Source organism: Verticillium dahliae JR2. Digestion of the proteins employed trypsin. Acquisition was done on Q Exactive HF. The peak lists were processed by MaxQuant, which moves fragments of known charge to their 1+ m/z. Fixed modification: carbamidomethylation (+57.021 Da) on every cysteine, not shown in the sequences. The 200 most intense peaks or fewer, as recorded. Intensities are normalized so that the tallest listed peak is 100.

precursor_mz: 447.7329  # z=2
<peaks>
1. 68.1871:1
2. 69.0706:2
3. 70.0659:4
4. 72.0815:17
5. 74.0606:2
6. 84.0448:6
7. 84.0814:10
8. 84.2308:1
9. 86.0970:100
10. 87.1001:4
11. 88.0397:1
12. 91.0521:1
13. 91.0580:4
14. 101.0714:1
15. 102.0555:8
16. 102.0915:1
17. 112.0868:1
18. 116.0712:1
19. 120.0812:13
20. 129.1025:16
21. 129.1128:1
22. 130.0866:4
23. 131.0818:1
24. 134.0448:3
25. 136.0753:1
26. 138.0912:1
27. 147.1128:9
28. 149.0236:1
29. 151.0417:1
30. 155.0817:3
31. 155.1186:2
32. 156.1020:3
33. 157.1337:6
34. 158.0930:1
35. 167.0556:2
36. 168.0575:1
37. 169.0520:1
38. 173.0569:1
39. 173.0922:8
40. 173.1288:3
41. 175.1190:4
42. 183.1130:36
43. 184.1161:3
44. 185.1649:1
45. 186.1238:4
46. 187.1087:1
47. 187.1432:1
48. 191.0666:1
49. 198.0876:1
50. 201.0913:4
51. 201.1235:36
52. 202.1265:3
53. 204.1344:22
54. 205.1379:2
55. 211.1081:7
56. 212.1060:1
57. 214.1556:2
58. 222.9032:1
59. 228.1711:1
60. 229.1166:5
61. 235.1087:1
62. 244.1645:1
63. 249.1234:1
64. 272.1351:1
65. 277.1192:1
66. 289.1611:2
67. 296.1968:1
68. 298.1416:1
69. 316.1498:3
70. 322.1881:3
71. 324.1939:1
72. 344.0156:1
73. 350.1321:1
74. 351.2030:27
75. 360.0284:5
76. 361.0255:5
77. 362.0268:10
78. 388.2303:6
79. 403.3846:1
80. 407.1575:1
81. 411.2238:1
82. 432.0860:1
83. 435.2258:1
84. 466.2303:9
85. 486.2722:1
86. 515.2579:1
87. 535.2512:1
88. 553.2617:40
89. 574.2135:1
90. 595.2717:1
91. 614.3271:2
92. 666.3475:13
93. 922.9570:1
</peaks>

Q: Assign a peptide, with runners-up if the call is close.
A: {"EVISDFGK": "high"}

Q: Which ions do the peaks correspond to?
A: imm(L/I) 86.10, y5 553.26, a2 201.12, y3 351.20, y2 204.13, imm(V) 72.08, y1-H2O 129.10, imm(F) 120.08, y6 666.35, imm(K-NH3) 84.08, y1 147.11, y4 466.23, a1 102.06, b2-H2O 211.11, imm(E-H2O) 84.04, b2 229.12, imm(L/I) iso1 87.10, y2-H2O 186.12, y1-NH3 130.09, internal-ISD 316.15, a2 iso1 202.13, y2 iso1 205.14, internal-SDFG 407.16, b3-H2O 324.19, imm(D) 88.04, y5-H2O 535.25, b4-H2O 411.22, internal-SDF 350.13, internal-ISD-H2O 298.14, y2-NH3 187.11

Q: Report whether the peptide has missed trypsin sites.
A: Zero.